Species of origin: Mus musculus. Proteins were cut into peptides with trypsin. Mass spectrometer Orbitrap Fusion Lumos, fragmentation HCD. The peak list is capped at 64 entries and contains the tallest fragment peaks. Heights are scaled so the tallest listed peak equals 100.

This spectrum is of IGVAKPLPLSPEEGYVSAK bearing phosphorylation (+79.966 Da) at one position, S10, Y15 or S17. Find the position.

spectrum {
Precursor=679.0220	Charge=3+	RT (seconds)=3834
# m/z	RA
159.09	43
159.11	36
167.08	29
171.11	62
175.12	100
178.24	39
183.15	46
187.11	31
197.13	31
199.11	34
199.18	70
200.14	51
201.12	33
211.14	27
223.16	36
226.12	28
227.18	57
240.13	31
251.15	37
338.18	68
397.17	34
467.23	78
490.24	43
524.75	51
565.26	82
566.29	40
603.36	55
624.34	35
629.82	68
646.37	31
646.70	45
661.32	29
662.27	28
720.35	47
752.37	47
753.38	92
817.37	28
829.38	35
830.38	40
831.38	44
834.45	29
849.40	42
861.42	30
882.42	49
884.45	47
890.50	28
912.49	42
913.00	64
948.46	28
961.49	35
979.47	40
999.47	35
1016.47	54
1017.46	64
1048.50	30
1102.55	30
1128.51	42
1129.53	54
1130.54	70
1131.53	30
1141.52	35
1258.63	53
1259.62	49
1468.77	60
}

The signal assigned to y9(2+) at 490.24, y7 at 753.38 and y8 at 882.42 is compatible with S10 and not with Y15. The observation of y9(2+) at 490.24, y7 at 753.38 and y8 at 882.42 is consistent with S10 and inconsistent with S17. site: S10 | peptide: IGVAKPLPLS[Phospho]PEEGYVSAK.

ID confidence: firm
Identified fragments:
* 753.38 = y7
* 629.82 = y12-H3PO4(2+)
* 171.11 = b2
* 1468.77 = y14-H3PO4
* 1258.63 = y12-H3PO4
* 524.75 = y10-H3PO4(2+)
* 200.14 = y2-H2O
* 882.42 = y8
* 646.70 = precursor-H3PO4(3+) iso1
* 490.24 = y9(2+)
* 912.49 = y18-H3PO4(2+)
* 979.47 = y9
* 624.34 = y6
* 961.49 = y18(2+)
* 201.12 = y2-NH3
* 646.37 = precursor-H3PO4(3+)
* 1048.50 = y10-H3PO4
* 834.45 = y16-H3PO4(2+)